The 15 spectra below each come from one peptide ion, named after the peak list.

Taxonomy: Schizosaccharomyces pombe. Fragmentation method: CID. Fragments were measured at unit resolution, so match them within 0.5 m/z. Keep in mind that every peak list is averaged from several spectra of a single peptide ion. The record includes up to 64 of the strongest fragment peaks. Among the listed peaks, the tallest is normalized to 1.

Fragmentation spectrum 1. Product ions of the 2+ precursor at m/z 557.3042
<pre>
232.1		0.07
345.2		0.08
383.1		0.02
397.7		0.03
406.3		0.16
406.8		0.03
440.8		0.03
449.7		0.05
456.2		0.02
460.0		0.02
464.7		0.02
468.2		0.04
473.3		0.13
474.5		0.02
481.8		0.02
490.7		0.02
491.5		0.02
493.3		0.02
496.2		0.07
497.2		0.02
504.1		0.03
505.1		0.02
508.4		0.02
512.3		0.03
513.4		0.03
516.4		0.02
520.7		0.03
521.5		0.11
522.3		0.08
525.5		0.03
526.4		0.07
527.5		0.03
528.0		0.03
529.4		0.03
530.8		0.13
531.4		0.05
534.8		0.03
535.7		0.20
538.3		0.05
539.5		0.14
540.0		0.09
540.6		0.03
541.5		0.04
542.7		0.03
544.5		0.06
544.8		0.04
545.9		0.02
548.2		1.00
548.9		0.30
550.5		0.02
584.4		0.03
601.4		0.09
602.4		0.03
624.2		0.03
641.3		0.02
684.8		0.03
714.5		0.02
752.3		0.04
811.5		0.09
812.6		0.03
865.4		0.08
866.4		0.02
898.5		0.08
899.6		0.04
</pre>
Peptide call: QSSPLQQLGR
Confidence: very strong, 99%
Runners-up: n/a
Order not fixed by the main ion series: Q1-S2, G9-R10
Assignments: 232.1 is y2+, 345.2 is y3+, 383.1 is b4-NH3+, 406.3 is y7++, 473.3 is y4+, 496.2 is b5-NH3+, 497.2 is b5-NH3+ 13C, 548.2 is p-H2O++, 601.4 is y5+, 602.4 is y5+ 13C, 641.3 is b6+, 714.5 is y6+, 752.3 is b7-NH3+, 811.5 is y7+, 812.6 is y7+ 13C, 865.4 is b8-NH3+, 866.4 is b8-NH3+ 13C, 898.5 is y8+, 899.6 is y8+ 13C

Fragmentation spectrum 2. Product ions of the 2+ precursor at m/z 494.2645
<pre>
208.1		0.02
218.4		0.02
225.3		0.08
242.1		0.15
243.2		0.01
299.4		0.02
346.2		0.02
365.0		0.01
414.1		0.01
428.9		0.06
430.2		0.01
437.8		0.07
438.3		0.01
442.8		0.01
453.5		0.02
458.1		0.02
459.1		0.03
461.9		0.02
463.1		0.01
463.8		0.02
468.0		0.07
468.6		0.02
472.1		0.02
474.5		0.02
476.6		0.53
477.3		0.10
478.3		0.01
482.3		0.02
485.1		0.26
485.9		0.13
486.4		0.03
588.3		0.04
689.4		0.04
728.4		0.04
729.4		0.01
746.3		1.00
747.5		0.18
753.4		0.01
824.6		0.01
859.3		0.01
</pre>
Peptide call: LQGTNQGAAK
Confidence: very strong, 99%
Runners-up: n/a
Order not fixed by the main ion series: N5-Q6, G7-K10
Assignments: 242.1 is b2+, 346.2 is y4+, 428.9 is y9-H2O++, 437.8 is y9++, 485.1 is p-H2O++, 588.3 is y6+, 689.4 is y7+, 728.4 is y8-H2O+, 746.3 is y8+

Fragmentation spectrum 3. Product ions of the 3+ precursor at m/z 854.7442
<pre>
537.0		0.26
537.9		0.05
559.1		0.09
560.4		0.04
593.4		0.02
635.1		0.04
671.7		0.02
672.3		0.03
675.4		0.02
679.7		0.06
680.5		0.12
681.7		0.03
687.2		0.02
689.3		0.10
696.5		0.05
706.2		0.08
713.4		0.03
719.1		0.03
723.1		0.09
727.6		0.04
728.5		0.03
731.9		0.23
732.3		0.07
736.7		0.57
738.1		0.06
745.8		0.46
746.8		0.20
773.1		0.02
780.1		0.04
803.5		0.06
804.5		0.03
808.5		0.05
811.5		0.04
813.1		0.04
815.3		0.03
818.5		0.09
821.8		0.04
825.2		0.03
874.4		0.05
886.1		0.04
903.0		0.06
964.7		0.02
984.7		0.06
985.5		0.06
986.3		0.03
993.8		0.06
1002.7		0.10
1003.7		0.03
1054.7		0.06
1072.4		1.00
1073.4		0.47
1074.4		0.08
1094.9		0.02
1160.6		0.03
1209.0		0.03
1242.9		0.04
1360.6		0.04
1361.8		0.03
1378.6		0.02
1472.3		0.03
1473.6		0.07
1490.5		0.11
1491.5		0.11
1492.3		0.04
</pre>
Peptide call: QFDDHLFVGTC[Carbamidomethyl]GIPTDSLPDSLK
Confidence: strong, 90%
Runners-up: n/a
Order not fixed by the main ion series: Q1-T10, C11-G12, P14-T15, D16-S17, P19-K23
Assignments: 537.0 is y10++, 559.1 is y5+, 593.4 is y11++, 672.3 is y6+, 689.3 is b12++, 736.7 is b13-H2O++, 745.8 is b13++, 874.4 is y8+, 1002.7 is b18++, 1072.4 is y10+, 1073.4 is y10+ 13C, 1160.6 is b10+, 1490.5 is b13+, 1491.5 is b13+ 13C

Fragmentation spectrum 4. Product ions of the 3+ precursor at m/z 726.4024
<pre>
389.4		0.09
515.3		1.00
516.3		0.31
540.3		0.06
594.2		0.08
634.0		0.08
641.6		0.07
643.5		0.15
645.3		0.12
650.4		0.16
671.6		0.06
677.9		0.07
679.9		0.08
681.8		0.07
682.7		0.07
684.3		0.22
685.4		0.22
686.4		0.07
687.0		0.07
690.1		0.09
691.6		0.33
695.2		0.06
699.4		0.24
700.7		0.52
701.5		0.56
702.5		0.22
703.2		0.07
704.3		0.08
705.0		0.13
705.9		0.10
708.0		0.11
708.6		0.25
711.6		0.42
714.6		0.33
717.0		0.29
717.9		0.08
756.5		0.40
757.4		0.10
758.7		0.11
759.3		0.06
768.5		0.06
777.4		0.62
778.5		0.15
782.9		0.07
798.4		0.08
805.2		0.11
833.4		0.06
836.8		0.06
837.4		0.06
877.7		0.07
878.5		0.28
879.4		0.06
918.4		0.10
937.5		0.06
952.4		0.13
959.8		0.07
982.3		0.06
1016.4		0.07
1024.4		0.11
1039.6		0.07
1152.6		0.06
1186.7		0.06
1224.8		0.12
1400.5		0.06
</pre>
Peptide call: IPIYGVIPADM[Oxidation]LTPSVAYLK
Confidence: strong, 90%
Runners-up: n/a
Order not fixed by the main ion series: I1-V6, P8-D10, P14-Y18, L19-K20
Assignments: 389.4 is y7++, 594.2 is b11++, 641.6 is b12-H2O++, 643.5 is b6+, 650.4 is b12++, 700.7 is b13++, 711.6 is y13++, 756.5 is b7+, 757.4 is b7+ 13C, 777.4 is y7+, 778.5 is y7+ 13C, 878.5 is y8+, 879.4 is y8+ 13C, 959.8 is b18++, 1039.6 is b10+, 1186.7 is b11+

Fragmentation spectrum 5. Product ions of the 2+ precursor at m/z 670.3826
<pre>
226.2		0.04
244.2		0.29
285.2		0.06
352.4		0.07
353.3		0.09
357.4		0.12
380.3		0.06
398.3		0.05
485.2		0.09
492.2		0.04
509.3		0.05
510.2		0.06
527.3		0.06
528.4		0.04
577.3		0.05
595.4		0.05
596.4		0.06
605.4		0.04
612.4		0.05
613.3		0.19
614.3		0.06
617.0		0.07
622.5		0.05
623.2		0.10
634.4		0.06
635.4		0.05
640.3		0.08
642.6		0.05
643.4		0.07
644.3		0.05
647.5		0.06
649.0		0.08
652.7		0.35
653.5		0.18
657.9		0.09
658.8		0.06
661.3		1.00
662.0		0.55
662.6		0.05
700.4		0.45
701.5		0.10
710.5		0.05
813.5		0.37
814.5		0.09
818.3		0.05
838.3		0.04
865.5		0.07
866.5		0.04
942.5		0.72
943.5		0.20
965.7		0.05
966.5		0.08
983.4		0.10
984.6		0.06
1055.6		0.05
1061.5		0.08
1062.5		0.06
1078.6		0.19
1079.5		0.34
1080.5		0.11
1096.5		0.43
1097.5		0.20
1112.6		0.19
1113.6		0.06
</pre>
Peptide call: LNGIELSQQLPK
Confidence: very strong, 99%
Runners-up: n/a
Order not fixed by the main ion series: L1-N2, P11-K12
Assignments: 226.2 is y2-H2O+, 244.2 is y2+, 285.2 is b3+, 357.4 is y3+, 380.3 is b4-H2O+, 398.3 is b4+, 485.2 is y4+, 509.3 is b5-H2O+, 510.2 is b5-NH3+, 527.3 is b5+, 595.4 is y5-H2O+, 596.4 is y5-NH3+, 613.3 is y5+, 614.3 is y5+ 13C, 623.2 is b6-NH3+, 640.3 is b6+, 661.3 is p-H2O++, 700.4 is y6+, 701.5 is y6+ 13C, 813.5 is y7+, 814.5 is y7+ 13C, 838.3 is b8-NH3+, 942.5 is y8+, 943.5 is y8+ 13C, 966.5 is b9-NH3+, 983.4 is b9+, 984.6 is b9+ 13C, 1055.6 is y9+, 1078.6 is b10-H2O+, 1079.5 is b10-NH3+, 1080.5 is b10-NH3+ 13C, 1096.5 is b10+, 1097.5 is b10+ 13C, 1112.6 is y10+, 1113.6 is y10+ 13C

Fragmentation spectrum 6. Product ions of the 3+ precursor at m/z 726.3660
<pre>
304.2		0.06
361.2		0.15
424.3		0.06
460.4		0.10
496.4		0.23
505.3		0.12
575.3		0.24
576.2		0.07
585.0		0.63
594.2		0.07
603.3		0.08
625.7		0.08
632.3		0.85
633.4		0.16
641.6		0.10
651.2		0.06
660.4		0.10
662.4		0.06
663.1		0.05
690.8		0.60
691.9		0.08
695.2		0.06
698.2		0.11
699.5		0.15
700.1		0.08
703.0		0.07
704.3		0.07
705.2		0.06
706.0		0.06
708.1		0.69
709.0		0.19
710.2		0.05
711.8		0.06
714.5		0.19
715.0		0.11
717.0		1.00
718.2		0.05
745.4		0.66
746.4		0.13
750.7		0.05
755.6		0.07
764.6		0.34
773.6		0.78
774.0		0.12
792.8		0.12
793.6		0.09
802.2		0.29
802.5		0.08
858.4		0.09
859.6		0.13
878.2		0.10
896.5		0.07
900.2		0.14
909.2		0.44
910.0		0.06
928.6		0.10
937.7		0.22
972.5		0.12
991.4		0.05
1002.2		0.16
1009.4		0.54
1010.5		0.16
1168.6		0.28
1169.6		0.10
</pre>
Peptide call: NHTTDEPTLPVNIIGDVGER
Confidence: very strong, 99%
Runners-up: n/a
Order not fixed by the main ion series: N1-E6, P7-T8, P10-V11
Assignments: 304.2 is y2+, 361.2 is y3+, 460.4 is y4+, 505.3 is b9++, 575.3 is y5+, 576.2 is y5+ 13C, 585.0 is y11++, 603.3 is b11++, 632.3 is y6+, 633.4 is y6+ 13C, 641.6 is y12++, 660.4 is b12++, 698.2 is b6+, 708.1 is b13-H2O++, 717.0 is b13++, 745.4 is y7+, 746.4 is y7+ 13C, 764.6 is b14-H2O++, 773.6 is b14++, 802.2 is b15++, 858.4 is y8+, 859.6 is b16++, 896.5 is b8+, 900.2 is b17-H2O++, 909.2 is b17++, 928.6 is b18-H2O++, 937.7 is b18++, 972.5 is y9+, 991.4 is b9-H2O+, 1002.2 is b19++, 1009.4 is b9+, 1010.5 is b9+ 13C, 1168.6 is y11+, 1169.6 is y11+ 13C

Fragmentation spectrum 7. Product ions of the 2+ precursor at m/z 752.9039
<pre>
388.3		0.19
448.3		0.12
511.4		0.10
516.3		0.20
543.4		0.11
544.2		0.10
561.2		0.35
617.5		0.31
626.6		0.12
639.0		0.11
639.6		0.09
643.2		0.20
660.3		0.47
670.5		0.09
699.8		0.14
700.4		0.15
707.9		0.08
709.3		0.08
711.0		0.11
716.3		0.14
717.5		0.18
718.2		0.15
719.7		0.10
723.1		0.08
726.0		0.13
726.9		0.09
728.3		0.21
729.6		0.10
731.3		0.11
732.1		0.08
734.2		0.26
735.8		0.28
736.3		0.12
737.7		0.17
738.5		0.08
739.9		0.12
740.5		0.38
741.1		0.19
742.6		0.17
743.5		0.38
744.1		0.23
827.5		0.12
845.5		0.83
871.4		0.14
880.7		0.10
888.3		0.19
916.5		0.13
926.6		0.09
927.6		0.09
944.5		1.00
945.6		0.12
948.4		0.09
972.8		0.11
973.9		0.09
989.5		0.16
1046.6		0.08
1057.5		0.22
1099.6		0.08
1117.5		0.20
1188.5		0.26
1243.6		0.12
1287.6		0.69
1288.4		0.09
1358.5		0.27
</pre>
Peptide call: NFDAIVVETQAVAK
Confidence: very strong, 99%
Runners-up: n/a
Order not fixed by the main ion series: N1-F2, D3-A4, V7-E8, A13-K14
Assignments: 388.3 is y4+, 516.3 is y5+, 561.2 is b5+, 617.5 is y6+, 643.2 is b6-NH3+, 660.3 is b6+, 743.5 is p-H2O++, 845.5 is y8+, 871.4 is b8-NH3+, 944.5 is y9+, 945.6 is y9+ 13C, 989.5 is b9+, 1057.5 is y10+, 1117.5 is b10+, 1188.5 is b11+, 1243.6 is y12+, 1287.6 is b12+, 1288.4 is b12+ 13C

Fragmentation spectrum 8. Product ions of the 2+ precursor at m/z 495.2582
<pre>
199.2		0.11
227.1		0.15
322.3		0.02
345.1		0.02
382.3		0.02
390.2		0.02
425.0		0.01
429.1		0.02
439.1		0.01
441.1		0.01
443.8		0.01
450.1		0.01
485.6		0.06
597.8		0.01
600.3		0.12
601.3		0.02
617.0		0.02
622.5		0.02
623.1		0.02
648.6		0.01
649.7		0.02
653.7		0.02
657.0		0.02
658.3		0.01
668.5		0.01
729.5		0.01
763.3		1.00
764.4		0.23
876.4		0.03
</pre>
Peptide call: LLYDYFR
Confidence: very strong, 99%
Runners-up: n/a
Order not fixed by the main ion series: D4-Y5, F6-R7
Assignments: 199.2 is a2+, 227.1 is b2+, 322.3 is y2+, 382.3 is y5++, 600.3 is y4+, 601.3 is y4+ 13C, 763.3 is y5+, 764.4 is y5+ 13C, 876.4 is y6+

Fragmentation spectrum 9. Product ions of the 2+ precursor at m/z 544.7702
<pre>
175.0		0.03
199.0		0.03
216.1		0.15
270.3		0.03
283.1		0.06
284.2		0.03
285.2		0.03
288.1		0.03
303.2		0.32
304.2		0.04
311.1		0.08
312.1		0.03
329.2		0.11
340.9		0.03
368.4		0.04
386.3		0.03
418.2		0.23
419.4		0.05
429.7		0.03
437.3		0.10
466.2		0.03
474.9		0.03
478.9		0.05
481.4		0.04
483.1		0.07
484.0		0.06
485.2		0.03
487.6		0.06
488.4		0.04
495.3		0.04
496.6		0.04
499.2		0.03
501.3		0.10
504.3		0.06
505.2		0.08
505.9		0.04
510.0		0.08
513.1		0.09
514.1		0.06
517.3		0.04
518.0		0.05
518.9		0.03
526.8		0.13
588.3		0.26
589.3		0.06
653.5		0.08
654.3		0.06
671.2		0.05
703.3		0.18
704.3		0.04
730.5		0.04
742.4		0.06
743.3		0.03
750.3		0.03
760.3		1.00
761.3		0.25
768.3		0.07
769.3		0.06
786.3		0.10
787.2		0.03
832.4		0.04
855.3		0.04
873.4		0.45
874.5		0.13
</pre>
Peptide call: NTLGDGIDQR
Confidence: very strong, 99%
Runners-up: n/a
Order not fixed by the main ion series: N1-T2, G6-I7, Q9-R10
Assignments: 199.0 is b2-NH3+, 216.1 is b2+, 285.2 is y2-H2O+, 303.2 is y2+, 311.1 is b3-H2O+, 329.2 is b3+, 386.3 is b4+, 418.2 is y3+, 419.4 is y3+ 13C, 437.3 is y8++, 501.3 is b5+, 588.3 is y5+, 589.3 is y5+ 13C, 703.3 is y6+, 704.3 is y6+ 13C, 742.4 is y7-H2O+, 760.3 is y7+, 761.3 is y7+ 13C, 768.3 is b8-H2O+, 786.3 is b8+, 787.2 is b8+ 13C, 873.4 is y8+, 874.5 is y8+ 13C

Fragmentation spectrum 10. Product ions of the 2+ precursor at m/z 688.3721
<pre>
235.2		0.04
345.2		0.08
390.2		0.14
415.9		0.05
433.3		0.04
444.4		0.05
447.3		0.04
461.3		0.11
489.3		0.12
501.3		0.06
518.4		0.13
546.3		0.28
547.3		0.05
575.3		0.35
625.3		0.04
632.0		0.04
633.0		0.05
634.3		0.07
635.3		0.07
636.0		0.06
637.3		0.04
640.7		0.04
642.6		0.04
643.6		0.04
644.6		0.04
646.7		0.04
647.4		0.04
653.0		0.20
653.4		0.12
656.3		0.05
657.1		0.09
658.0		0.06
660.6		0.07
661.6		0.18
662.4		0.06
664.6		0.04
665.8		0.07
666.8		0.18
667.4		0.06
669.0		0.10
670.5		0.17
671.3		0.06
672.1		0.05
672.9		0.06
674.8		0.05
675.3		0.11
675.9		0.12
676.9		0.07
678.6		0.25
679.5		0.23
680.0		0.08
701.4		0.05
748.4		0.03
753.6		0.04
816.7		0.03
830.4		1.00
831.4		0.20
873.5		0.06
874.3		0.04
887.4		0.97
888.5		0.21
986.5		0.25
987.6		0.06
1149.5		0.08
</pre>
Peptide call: LLYVGPPNFEAR
Confidence: very strong, 99%
Runners-up: n/a
Order not fixed by the main ion series: P6-R12
Assignments: 390.2 is b3+, 461.3 is a4+, 489.3 is b4+, 518.4 is a5+, 546.3 is b5+, 547.3 is b5+ 13C, 575.3 is y10++, 625.3 is b6-H2O+, 632.0 is y11++, 830.4 is y7+, 831.4 is y7+ 13C, 887.4 is y8+, 888.5 is y8+ 13C, 986.5 is y9+, 987.6 is y9+ 13C, 1149.5 is y10+

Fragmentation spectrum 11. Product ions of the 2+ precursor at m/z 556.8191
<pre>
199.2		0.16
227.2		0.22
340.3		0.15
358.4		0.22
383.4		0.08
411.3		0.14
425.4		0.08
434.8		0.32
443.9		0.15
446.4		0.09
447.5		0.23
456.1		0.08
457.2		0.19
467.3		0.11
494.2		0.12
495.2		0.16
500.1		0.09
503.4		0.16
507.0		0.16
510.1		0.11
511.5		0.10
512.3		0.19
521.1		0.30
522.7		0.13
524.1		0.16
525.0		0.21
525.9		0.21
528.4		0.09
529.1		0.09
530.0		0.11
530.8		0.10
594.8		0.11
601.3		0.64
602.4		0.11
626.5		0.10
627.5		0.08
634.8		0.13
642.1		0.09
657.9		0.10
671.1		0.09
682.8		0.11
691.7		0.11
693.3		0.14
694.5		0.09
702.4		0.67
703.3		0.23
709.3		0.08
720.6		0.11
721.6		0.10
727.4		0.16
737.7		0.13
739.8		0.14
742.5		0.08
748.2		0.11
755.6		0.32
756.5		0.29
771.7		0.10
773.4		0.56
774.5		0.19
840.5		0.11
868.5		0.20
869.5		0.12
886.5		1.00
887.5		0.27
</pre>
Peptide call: LILATGGEPNK
Confidence: very strong, 99%
Runners-up: n/a
Order not fixed by the main ion series: P9-K11
Assignments: 199.2 is a2+, 227.2 is b2+, 340.3 is b3+, 411.3 is b4+, 434.8 is y9-H2O++, 443.9 is y9++, 512.3 is b5+, 601.3 is y6+, 602.4 is y6+ 13C, 626.5 is b7+, 702.4 is y7+, 703.3 is y7+ 13C, 755.6 is b8+, 773.4 is y8+, 774.5 is y8+ 13C, 868.5 is y9-H2O+, 886.5 is y9+, 887.5 is y9+ 13C

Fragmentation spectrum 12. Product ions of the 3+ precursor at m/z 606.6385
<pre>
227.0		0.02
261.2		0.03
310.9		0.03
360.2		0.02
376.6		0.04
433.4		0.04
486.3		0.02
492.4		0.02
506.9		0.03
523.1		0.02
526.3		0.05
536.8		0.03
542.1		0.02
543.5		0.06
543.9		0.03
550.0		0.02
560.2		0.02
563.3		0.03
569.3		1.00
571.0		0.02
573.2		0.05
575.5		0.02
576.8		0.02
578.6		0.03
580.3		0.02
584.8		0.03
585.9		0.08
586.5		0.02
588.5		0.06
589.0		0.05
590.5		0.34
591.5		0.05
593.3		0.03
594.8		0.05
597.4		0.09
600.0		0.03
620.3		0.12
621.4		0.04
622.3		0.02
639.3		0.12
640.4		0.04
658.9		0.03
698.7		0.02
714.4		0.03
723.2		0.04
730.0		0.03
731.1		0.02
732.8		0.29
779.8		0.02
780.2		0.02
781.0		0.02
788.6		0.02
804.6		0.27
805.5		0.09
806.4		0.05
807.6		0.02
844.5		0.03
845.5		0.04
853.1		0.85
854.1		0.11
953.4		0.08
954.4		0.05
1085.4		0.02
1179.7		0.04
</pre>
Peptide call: IPYQHPEFWPYVNK
Confidence: very strong, 99%
Runners-up: n/a
Order not fixed by the main ion series: Y3-Q4, P6-E7, P10-Y11, N13-K14
Assignments: 261.2 is y2+, 360.2 is y3+, 433.4 is b7++, 506.9 is b8++, 569.3 is y13+++, 590.5 is y9++, 600.0 is b9++, 620.3 is y5+, 621.4 is y5+ 13C, 639.3 is b5+, 640.4 is b5+ 13C, 658.9 is y10++, 730.0 is b11++, 804.6 is y12++, 853.1 is y13++, 953.4 is y7+, 954.4 is y7+ 13C, 1179.7 is y9+

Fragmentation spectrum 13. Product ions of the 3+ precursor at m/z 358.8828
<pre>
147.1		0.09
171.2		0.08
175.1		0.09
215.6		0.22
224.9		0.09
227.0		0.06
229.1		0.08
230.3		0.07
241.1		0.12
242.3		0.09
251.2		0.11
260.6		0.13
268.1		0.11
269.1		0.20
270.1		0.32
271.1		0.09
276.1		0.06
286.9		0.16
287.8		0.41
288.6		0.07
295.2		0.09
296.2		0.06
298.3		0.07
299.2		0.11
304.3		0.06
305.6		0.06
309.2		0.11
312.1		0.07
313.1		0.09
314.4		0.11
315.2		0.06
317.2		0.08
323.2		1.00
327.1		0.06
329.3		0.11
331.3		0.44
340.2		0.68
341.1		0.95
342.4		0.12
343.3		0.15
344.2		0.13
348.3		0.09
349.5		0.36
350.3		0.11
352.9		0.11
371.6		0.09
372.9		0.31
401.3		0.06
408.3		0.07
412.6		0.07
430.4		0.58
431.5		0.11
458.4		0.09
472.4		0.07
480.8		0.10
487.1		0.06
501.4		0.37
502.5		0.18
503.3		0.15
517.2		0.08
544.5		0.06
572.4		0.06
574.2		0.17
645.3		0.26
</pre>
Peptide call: KLTC[Carbamidomethyl]AAVAIK
Confidence: very strong, 99%
Runners-up: n/a
Order not fixed by the main ion series: K1-T3, A8-I9
Assignments: 147.1 is y1+, 251.2 is y5++, 286.9 is y6++, 287.8 is b5++, 323.2 is b6++, 331.3 is y3+, 343.3 is b3+, 372.9 is b7++, 430.4 is y4+, 431.5 is y4+ 13C, 501.4 is y5+, 572.4 is y6+, 645.3 is b6+

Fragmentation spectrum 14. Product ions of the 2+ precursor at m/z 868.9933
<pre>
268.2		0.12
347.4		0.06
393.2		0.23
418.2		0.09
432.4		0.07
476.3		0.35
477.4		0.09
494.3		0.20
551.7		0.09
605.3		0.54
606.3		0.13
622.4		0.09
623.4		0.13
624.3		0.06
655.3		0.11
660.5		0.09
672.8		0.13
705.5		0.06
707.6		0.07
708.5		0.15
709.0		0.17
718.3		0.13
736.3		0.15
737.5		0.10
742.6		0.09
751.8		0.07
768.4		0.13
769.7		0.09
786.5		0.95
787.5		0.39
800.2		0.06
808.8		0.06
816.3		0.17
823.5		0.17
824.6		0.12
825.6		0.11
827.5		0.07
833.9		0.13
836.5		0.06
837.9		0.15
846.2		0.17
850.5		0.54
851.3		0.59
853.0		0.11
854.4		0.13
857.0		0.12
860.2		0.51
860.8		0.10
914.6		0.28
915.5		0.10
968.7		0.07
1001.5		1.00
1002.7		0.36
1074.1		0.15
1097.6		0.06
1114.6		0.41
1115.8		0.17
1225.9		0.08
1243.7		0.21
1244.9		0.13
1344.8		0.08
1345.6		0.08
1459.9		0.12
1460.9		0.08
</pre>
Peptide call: Q[Gln->pyro-Glu]PIATEISKPTAVASIK
Confidence: very strong, 99%
Runners-up: n/a
Order not fixed by the main ion series: Q1-A4, P10-V13, S15-K17
Assignments: 347.4 is y3+, 393.2 is b4+, 418.2 is y4+, 476.3 is b5-H2O+ or b9++, 494.3 is b5+, 605.3 is b6-H2O+, 622.4 is y12++, 623.4 is b6+, 624.3 is b6+ 13C, 660.5 is b13++, 672.8 is y13++, 708.5 is y14++ or a7+, 718.3 is b7-H2O+, 736.3 is b7+, 768.4 is y8-H2O+, 786.5 is y8+, 787.5 is y8+ 13C, 823.5 is b8+, 860.2 is p-H2O++, 860.8 is p-NH3++, 914.6 is y9+, 915.5 is y9+ 13C, 1001.5 is y10+, 1097.6 is y11-NH3+, 1114.6 is y11+, 1225.9 is y12-H2O+, 1243.7 is y12+, 1344.8 is y13+, 1459.9 is b15-H2O+

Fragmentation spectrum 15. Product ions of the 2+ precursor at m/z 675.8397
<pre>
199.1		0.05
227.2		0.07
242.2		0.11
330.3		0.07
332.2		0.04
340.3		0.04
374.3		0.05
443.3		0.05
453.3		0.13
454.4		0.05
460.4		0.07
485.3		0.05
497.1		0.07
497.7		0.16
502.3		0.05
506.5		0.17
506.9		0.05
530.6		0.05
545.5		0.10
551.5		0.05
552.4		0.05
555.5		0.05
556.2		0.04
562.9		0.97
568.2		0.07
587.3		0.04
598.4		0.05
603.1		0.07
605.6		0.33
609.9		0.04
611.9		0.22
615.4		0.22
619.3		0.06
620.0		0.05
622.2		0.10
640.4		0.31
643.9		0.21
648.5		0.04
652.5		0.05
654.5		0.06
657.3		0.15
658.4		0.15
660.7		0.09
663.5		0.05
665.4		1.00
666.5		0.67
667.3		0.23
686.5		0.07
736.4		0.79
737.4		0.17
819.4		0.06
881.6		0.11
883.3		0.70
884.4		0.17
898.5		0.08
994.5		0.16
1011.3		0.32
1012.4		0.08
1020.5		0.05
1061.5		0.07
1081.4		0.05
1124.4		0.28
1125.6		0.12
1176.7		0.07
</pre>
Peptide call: LIIQM[Oxidation]APDYDR
Confidence: very strong, 99%
Runners-up: n/a
Order not fixed by the main ion series: none
Assignments: 199.1 is a2+, 227.2 is b2+, 340.3 is b3+, 453.3 is y3+, 454.4 is y3+ 13C, 506.5 is y8++, 562.9 is y9++, 568.2 is y4+, 598.4 is b5-NH3+, 615.4 is b5+, 619.3 is y10++, 658.4 is a6+, 665.4 is y5+, 686.5 is b6+, 736.4 is y6+, 737.4 is y6+ 13C, 881.6 is b8-NH3+, 883.3 is y7+, 884.4 is y7+ 13C, 898.5 is b8+, 994.5 is y8-NH3+, 1011.3 is y8+, 1012.4 is y8+ 13C, 1061.5 is b9+, 1124.4 is y9+, 1125.6 is y9+ 13C, 1176.7 is b10+